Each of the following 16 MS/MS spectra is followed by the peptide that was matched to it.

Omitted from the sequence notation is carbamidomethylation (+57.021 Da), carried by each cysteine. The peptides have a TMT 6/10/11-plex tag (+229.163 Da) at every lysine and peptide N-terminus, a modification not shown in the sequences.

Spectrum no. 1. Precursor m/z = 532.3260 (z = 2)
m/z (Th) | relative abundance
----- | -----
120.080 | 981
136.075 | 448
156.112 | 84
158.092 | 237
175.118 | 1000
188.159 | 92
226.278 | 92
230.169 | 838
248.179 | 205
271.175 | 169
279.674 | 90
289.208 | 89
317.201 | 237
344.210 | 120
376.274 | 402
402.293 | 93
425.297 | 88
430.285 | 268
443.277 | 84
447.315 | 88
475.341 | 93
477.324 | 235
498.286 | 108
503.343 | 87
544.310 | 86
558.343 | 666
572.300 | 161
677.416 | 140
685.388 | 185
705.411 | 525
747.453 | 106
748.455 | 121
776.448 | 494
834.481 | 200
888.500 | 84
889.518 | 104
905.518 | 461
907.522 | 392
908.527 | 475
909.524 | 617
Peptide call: SIQFALR [0.99]
Modifications: only the fixed ones; Precursor error: -1.3 ppm; Measured neutral mass: 1062.637 Da
Peak assignments:
120.080: immonium F
158.092: y1-17
175.118: y1
230.169: cleaved tag
271.175: y2-17
289.208: a1
317.201: b1
402.293: a2
430.285: b2
558.343: b3
677.416: a4
705.411: b4
747.453: y6
748.455: a5
776.448: b5

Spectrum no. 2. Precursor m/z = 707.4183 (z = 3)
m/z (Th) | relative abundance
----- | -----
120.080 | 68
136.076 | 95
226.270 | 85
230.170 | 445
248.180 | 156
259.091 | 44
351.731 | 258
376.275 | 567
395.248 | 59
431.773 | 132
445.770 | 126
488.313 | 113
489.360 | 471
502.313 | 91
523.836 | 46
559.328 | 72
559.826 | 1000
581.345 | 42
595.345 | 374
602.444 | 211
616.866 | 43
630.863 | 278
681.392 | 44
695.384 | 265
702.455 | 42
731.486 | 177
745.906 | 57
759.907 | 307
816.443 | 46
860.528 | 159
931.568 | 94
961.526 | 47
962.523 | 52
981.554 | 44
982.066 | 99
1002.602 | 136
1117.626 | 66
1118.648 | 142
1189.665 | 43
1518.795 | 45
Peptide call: KDSTLDAAEEIIK [0.99]
Modifications: only the fixed ones; Precursor error: -0.7 ppm; Measured neutral mass: 2119.233 Da
Peak assignments:
230.170: cleaved tag
259.091: internal EE
351.731: b2^2
376.275: y1
395.248: b3^2
445.770: b4^2
489.360: y2
502.313: b5^2
559.826: b6^2
595.345: b7^2
602.444: y3
630.863: b8^2
695.384: b9^2
702.455: b2
731.486: y4
759.907: b10^2
816.443: b11^2
860.528: y5
931.568: y6
1002.602: y7
1117.626: y8
1118.648: b6
1518.795: b10

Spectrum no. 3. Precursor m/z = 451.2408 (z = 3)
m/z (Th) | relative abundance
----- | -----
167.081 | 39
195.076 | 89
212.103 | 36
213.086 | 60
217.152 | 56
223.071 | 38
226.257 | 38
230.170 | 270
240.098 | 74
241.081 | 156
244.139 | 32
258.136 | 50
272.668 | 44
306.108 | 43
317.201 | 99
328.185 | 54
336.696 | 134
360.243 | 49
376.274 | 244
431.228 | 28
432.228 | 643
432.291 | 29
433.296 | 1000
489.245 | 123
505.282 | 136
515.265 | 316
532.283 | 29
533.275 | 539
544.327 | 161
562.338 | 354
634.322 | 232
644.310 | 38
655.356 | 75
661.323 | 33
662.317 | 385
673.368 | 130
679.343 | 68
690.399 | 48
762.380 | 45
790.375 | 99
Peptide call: SDTEQEGK [0.99]
Modifications: only the fixed ones; Precursor error: -2.0 ppm; Measured neutral mass: 1350.701 Da
Peak assignments:
217.152: y2^2
230.170: cleaved tag
272.668: y3-18^2
317.201: b1
336.696: y4-18^2
376.274: y1
432.228: b2
433.296: y2
505.282: a3
515.265: b3-18
533.275: b3
544.327: y3-18
562.338: y3
634.322: a4
644.310: b4-18
662.317: b4
673.368: y4-17
690.399: y4
762.380: a5
790.375: b5

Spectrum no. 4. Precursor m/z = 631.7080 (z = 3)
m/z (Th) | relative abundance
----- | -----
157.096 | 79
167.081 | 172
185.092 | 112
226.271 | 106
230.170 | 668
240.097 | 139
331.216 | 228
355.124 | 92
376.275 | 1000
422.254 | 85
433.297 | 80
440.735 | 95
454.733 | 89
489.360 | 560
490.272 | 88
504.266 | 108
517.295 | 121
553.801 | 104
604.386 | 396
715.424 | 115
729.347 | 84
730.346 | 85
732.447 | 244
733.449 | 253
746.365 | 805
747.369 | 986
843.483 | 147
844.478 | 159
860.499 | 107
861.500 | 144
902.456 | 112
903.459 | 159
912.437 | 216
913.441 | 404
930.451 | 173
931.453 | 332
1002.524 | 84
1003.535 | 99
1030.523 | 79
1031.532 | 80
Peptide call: RAYQCVVLLQGK [0.90]
Modifications: only the fixed ones; Precursor error: -2.6 ppm; Measured neutral mass: 1892.102 Da
Peak assignments:
230.170: cleaved tag
376.275: y1
433.297: y2
454.733: b5^2
504.266: b6^2
553.801: b7^2

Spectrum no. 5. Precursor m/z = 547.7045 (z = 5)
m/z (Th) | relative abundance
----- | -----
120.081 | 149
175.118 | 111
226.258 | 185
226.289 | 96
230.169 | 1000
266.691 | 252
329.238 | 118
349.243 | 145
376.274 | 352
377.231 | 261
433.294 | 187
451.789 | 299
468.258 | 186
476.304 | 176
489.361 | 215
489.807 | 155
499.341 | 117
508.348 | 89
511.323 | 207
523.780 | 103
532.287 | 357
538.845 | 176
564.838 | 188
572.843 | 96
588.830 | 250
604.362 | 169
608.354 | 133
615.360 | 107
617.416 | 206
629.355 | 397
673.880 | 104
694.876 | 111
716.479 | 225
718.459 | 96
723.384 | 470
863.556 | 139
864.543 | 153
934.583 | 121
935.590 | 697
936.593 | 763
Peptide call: SDKLPEEMGLLQGSSGDKR [0.99]
Modifications: only the fixed ones; Precursor error: -2.9 ppm; Measured neutral mass: 2733.486 Da
Peak assignments:
175.118: y1
230.169: cleaved tag
266.691: y2^2
451.789: b4^2
468.258: y7^2
532.287: y8^2
564.838: b6^2
588.830: y9^2
629.355: b7^2
673.880: y11^2
694.876: b8^2
723.384: b9^2

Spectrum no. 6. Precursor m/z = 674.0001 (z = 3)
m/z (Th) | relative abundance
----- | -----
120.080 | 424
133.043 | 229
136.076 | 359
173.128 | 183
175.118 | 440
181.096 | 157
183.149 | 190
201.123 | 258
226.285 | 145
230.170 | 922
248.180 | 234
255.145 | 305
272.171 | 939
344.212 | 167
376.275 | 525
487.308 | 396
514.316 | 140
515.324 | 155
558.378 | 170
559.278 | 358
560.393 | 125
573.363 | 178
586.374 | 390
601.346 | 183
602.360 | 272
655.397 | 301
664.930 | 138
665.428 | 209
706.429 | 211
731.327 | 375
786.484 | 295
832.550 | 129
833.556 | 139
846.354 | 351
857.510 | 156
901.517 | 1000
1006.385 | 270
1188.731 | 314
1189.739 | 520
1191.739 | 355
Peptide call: LGSVSLDLCDGDTGEPR [0.99]
Modifications: only the fixed ones; Precursor error: +0.1 ppm; Measured neutral mass: 2018.978 Da
Peak assignments:
133.043: immonium C(cam)
173.128: internal SL-28
175.118: y1
201.123: internal SL
230.170: cleaved tag
255.145: y2-17
272.171: y2
487.308: b3
558.378: a4
559.278: y5
586.374: b4
655.397: b5-18
731.327: y7
786.484: b6
846.354: y8
901.517: b7
1006.385: y9

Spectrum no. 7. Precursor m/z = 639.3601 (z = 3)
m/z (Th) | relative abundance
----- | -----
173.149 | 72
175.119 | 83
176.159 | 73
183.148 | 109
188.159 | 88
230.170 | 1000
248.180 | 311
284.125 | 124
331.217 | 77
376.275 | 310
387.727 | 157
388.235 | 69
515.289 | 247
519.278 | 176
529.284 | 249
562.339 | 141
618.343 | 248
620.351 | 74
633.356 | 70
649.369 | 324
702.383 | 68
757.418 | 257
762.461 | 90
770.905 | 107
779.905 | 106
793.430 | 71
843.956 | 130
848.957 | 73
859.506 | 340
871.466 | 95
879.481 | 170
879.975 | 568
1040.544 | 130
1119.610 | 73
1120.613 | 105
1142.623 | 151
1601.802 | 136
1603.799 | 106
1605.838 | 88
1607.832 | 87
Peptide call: TGMVRPGEPLSGEK [0.99]
Modifications: only the fixed ones; Precursor error: -0.9 ppm; Measured neutral mass: 1915.058 Da
Peak assignments:
230.170: cleaved tag
284.125: internal PGE
331.217: b1
376.275: y1
387.727: b5^2
388.235: b2
519.278: b3
529.284: b8^2
562.339: y3
618.343: b4
633.356: prec-18^3
649.369: y4
757.418: b5-17
770.905: b13^2
793.430: y13^2
859.506: y6
1040.544: b8-17
1142.623: y9

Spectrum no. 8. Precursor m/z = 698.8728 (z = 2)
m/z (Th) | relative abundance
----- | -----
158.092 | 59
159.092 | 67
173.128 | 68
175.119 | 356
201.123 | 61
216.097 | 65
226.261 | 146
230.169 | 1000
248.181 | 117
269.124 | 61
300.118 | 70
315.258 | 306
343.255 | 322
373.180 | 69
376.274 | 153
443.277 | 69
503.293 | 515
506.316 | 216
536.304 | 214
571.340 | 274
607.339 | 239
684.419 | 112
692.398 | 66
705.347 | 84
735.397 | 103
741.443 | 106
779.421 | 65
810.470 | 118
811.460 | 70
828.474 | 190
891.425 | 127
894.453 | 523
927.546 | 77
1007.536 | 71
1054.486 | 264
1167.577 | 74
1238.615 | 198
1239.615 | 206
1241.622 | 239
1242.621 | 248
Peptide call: IYWSDLSQR [0.99]
Modifications: only the fixed ones; Precursor error: -2.8 ppm; Measured neutral mass: 1395.731 Da
Peak assignments:
158.092: y1-17
159.092: immonium W
173.128: internal LS-28
175.119: y1
201.123: internal LS
216.097: internal SQ
230.169: cleaved tag
315.258: a1
343.255: b1
373.180: y3-17
503.293: y4
506.316: b2
692.398: b3
705.347: y6
779.421: b4
891.425: y7
894.453: b5
1007.536: b6
1054.486: y8

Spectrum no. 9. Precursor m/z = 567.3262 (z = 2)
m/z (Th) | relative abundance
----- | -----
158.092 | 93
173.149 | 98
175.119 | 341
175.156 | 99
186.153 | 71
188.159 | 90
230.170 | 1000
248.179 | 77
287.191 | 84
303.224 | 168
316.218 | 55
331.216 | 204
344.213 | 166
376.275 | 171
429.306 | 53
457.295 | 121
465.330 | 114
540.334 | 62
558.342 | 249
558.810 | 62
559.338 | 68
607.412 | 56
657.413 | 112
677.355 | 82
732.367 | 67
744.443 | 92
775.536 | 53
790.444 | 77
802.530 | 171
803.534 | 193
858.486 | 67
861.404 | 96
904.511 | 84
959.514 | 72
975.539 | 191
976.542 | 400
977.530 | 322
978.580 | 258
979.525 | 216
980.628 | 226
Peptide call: NLTVSNTR [0.99]
Modifications: only the fixed ones; Precursor error: -2.2 ppm; Measured neutral mass: 1132.638 Da
Peak assignments:
158.092: y1-17
175.119: y1
230.170: cleaved tag
316.218: a1
344.213: b1
429.306: a2
457.295: b2
540.334: b3-18
558.342: b3
558.810: prec-17^2
657.413: b4
677.355: y6
744.443: b5
790.444: y7
858.486: b6

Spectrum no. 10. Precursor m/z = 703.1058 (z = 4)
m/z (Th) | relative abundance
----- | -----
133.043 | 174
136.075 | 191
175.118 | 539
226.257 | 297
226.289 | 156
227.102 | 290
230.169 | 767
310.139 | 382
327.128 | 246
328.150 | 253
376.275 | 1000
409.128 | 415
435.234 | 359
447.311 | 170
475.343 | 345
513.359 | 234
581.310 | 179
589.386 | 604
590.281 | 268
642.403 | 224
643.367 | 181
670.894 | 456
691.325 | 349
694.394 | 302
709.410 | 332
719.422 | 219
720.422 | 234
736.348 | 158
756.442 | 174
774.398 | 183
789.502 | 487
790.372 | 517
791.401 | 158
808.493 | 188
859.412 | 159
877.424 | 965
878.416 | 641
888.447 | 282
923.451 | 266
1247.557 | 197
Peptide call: LGIENSTLGESQVSGNASCQLPYR [0.90]
Modifications: only the fixed ones; Precursor error: +0.9 ppm; Measured neutral mass: 2808.394 Da
Peak assignments:
133.043: immonium C(cam)
136.075: immonium Y
175.118: y1
230.169: cleaved tag
435.234: y3
513.359: b3
642.403: b4
756.442: b5

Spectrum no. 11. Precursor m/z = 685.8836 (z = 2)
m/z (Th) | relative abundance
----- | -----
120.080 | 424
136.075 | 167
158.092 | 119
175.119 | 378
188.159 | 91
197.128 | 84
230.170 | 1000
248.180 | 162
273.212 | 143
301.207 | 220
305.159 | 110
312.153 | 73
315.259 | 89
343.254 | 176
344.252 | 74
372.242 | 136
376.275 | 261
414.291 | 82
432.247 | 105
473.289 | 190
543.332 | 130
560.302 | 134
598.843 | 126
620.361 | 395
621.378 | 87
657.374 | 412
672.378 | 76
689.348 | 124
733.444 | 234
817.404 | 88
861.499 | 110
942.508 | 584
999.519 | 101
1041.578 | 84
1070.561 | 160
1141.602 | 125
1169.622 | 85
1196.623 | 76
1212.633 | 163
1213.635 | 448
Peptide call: AATFIQSTFR [0.99]
Modifications: only the fixed ones; Precursor error: -2.2 ppm; Measured neutral mass: 1369.753 Da
Peak assignments:
120.080: immonium F
158.092: y1-17
175.119: y1
230.170: cleaved tag
273.212: a1
301.207: b1
305.159: y2-17
344.252: a2
372.242: b2
473.289: b3
620.361: b4
733.444: b5
861.499: b6
999.519: y8
1070.561: y9

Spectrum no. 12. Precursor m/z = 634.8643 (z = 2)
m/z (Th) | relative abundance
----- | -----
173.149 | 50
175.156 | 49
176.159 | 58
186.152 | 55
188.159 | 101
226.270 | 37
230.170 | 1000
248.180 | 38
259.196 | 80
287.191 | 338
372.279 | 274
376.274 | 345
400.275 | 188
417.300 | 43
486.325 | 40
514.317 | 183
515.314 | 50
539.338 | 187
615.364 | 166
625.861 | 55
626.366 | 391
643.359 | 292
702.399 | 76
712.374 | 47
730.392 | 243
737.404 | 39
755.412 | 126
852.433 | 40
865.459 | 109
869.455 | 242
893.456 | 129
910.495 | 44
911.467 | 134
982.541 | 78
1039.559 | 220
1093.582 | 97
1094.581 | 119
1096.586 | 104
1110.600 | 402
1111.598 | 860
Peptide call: GINESYK [0.99]
Modifications: only the fixed ones; Precursor error: -3.0 ppm; Measured neutral mass: 1267.714 Da
Peak assignments:
230.170: cleaved tag
259.196: a1
287.191: b1
372.279: a2
376.274: y1
400.275: b2
486.325: a3
514.317: b3
539.338: y2
615.364: a4
625.861: prec-18^2
626.366: y3
643.359: b4
702.399: a5
730.392: b5
737.404: y4-18
755.412: y4
852.433: y5-17
865.459: a6
869.455: y5
893.456: b6
982.541: y6

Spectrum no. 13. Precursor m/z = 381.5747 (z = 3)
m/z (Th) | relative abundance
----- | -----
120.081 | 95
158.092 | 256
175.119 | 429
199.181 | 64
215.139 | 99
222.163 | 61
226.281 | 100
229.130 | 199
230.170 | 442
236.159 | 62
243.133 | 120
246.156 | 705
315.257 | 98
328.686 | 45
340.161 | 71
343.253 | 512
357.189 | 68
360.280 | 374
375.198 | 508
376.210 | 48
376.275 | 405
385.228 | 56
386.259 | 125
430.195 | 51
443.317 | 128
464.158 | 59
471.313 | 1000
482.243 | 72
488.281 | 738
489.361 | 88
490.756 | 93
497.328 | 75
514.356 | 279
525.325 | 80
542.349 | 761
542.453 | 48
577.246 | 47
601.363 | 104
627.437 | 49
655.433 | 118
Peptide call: LQALLEAR [0.99]
Modifications: only the fixed ones; Precursor error: +0.1 ppm; Measured neutral mass: 1141.702 Da
Peak assignments:
158.092: y1-17
175.119: y1
215.139: internal LE-28
229.130: y2-17
230.170: cleaved tag
243.133: internal LE
246.156: y2
315.257: a1
343.253: b1
357.189: y3-18
375.198: y3
443.317: a2
471.313: b2
488.281: y4
514.356: a3
525.325: b3-17
542.349: b3
601.363: y5
627.437: a4
655.433: b4

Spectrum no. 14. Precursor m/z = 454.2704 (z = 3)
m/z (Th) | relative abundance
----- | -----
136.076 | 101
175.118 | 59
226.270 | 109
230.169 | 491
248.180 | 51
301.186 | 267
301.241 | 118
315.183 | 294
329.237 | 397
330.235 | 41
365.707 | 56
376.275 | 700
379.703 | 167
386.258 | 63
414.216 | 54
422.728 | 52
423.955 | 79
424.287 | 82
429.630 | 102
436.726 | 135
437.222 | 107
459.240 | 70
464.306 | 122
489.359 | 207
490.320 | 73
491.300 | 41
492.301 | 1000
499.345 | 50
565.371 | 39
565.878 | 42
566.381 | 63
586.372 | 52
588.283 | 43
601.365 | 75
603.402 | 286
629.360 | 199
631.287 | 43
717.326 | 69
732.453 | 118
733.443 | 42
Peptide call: VYHENIK [0.99]
Modifications: only the fixed ones; Precursor error: -1.7 ppm; Measured neutral mass: 1359.789 Da
Peak assignments:
136.076: immonium Y
230.169: cleaved tag
301.241: a1
315.183: b3^2
329.237: b1
376.275: y1
379.703: b4^2
436.726: b5^2
464.306: a2
489.359: y2
492.301: b2
586.372: y3-17
601.365: a3
603.402: y3
629.360: b3

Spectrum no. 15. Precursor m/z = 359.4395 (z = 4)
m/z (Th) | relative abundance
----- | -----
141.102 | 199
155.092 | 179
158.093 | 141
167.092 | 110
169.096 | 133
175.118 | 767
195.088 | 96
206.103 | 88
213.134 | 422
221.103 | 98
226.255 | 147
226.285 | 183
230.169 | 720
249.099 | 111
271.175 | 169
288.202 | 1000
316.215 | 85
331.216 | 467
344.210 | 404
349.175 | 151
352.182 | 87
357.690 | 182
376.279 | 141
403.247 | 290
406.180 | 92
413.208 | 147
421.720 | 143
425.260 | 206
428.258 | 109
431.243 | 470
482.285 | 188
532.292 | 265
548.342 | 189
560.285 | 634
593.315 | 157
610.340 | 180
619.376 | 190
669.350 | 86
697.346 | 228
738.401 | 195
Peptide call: NSEHQQGHLR [0.99]
Modifications: only the fixed ones; Precursor error: -2.6 ppm; Measured neutral mass: 1433.729 Da
Peak assignments:
158.093: y1-17
167.092: internal GH-28
175.118: y1
195.088: internal GH
213.134: y3^2
230.169: cleaved tag
271.175: y2-17
288.202: y2
316.215: a1
344.210: b1
349.175: b4^2
403.247: a2
413.208: b5^2
425.260: y3
431.243: b2
482.285: y4
532.292: a3
560.285: b3
593.315: y5-17
610.340: y5
669.350: a4
697.346: b4
738.401: y6

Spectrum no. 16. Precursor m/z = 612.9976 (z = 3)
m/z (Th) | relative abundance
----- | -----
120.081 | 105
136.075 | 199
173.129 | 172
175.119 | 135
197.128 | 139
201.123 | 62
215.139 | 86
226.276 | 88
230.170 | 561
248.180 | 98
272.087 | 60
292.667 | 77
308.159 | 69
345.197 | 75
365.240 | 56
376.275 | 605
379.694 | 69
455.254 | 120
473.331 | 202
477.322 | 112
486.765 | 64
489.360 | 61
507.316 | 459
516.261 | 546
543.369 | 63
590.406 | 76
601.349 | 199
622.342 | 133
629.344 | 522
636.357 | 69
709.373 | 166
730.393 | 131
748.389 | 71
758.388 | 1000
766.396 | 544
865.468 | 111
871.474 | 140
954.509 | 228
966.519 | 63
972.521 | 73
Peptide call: DGNIEITVGSDMK [0.99]
Modifications: only the fixed ones; Precursor error: +0.3 ppm; Measured neutral mass: 1835.971 Da
Peak assignments:
173.129: internal TV-28
197.128: internal IT-18
201.123: internal TV
215.139: internal IT
230.170: cleaved tag
345.197: b1
376.275: y1
507.316: y2
516.261: b3
601.349: a4
622.342: y3
629.344: b4
709.373: y4
730.393: a5
748.389: y5-18
758.388: b5
766.396: y5
865.468: y6
871.474: b6
954.509: b7-18
966.519: y7
972.521: b7

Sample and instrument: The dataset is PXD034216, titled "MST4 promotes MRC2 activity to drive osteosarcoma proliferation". Sampled organism(s): Homo sapiens. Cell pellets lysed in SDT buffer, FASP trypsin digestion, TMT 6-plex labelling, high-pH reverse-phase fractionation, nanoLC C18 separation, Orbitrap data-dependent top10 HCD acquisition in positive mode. The sample: strain: SaOS-2; material: osteosarcoma cells; tmt mix: MST4 overexpression and empty vector control, three replicates each. Digestion: trypsin. The peptide ions were fragmented by HCD; the mass spectrometer was Orbitrap Fusion.